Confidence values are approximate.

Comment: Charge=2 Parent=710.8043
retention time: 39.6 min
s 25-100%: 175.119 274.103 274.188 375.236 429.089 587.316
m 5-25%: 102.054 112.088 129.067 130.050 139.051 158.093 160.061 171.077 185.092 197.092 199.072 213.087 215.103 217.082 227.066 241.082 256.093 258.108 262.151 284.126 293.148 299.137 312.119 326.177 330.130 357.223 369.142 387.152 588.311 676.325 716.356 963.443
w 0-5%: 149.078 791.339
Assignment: [Acetyl]-ATDGASC[Carbamidomethyl]EPDLSR
Estimated confidence: firm
Other possibilities: none close
Mods: acetylation on the N-terminus and carbamidomethylation on C7; Elemental formula: C55H89N17O25S; Theoretical neutral mass: 1419.5936 Da; Error: +0.3 ppm; Explained intensity: 47%; Cleavages seen: 8 of 12; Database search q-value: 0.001; Taxon: Homo sapiens; Measured neutral mass: 1419.594 Da
Fragment matches: 175.12 [y1], 262.15 [y2], 375.24 [y3], 587.32 [y5], 716.36 [y6], 215.10 [b2], 330.13 [b3], 387.15 [b4], 158.09 [y1-17], 357.22 [y3-18], 197.09 [b2-18], 312.12 [b3-18], 369.14 [b4-18], 256.09 [internal TDG-18], 274.10 [internal TDG], 102.05 [Imm-E], 112.09 [Imm-R-17]

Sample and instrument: Sample organism: Homo sapiens. The sample: strain: HCT116; material: cells; health: colorectal cancer; itraq mix: metastatic clone (116, 117) vs non-metastatic parent clone (114, 115). Cleavage enzyme: trypsin. What were the spectra measured on? LTQ Orbitrap Velos.